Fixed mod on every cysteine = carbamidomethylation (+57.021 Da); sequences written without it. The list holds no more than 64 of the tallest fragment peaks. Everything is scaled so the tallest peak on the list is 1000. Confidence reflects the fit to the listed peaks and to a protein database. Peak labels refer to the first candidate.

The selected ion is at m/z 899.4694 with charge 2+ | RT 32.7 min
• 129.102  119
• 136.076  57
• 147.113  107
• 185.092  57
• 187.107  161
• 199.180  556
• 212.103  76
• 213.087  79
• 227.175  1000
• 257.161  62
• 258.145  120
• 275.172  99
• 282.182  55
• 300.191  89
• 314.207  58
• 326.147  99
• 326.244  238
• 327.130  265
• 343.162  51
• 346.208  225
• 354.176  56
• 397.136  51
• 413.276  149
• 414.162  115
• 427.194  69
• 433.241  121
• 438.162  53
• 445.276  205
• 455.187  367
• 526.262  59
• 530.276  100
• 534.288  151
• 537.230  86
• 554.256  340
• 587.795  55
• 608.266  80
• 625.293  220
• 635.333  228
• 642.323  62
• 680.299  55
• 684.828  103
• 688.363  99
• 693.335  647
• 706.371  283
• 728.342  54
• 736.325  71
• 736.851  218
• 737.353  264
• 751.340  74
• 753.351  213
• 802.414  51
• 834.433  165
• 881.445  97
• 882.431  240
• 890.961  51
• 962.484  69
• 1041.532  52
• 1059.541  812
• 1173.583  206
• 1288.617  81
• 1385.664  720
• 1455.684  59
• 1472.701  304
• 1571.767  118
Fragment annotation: 147.11 (y1), 275.17 (y2), 346.21 (y3), 433.24 (y4), 534.29 (y5), 635.33 (y6), 706.37 (y7), 834.43 (y8), 962.48 (y9), 1059.54 (y10), 530.28 (y10^2+), 1173.58 (y11), 1288.62 (y12), 1385.66 (y13), 693.34 (y13^2+), 1472.70 (y14), 736.85 (y14^2+), 1571.77 (y15), 227.18 (b2), 326.24 (b3), 413.28 (b4), 129.10 (y1-H2O), 257.16 (y2-H2O), 258.15 (y2-NH3), 688.36 (y7-H2O), 1041.53 (y10-H2O), 684.83 (y13-NH3^2+), 1455.68 (y14-NH3), 728.34 (y14-NH3^2+), 199.18 (a2), 890.96 (precursor-NH3^2+), 185.09 (int SP), 187.11 (int VS), 212.10 (int NP), 213.09 (int PD), 282.18 (int LVS-H2O), 300.19 (int LVS), 327.13 (int PDN), 354.18 (int PQQ), 414.16 (int SPDN), 455.19 (int DNPQ), 526.26 (int PQQAT), 680.30 (int PDNPQQ), 737.35 (y14^2+ 13C)
Interpretation: ILVSPDNPQQATTSAQK (confidence 99%)
Modified residues: none; Chemical formula: C76H128N22O28; Calculated monoisotopic mass: 1796.9268 Da; Explained intensity: 80%; Cleavages seen: 15 of 16; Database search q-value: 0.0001; Source protein: General vesicular transport factor p115-like (LOC116292308, A0A6P8HRX1); Location: 301-317; Measured neutral mass: 1796.924 Da; Order not shown by the fragments: none

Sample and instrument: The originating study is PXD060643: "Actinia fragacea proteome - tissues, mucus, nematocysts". Sample: Actinia fragacea. SDT lysis with sonication (tissues homogenised), FASP with trypsin digestion, C18 desalting; nano-LC-MS/MS on PepMap C18 column, Q Exactive HF, positive mode, data-dependent top-15 acquisition. The sample: material: nematocysts; extract: SDT buffer protein extract, trypsin digest. Protease for the digest: trypsin. Spectrometer: Q Exactive HF.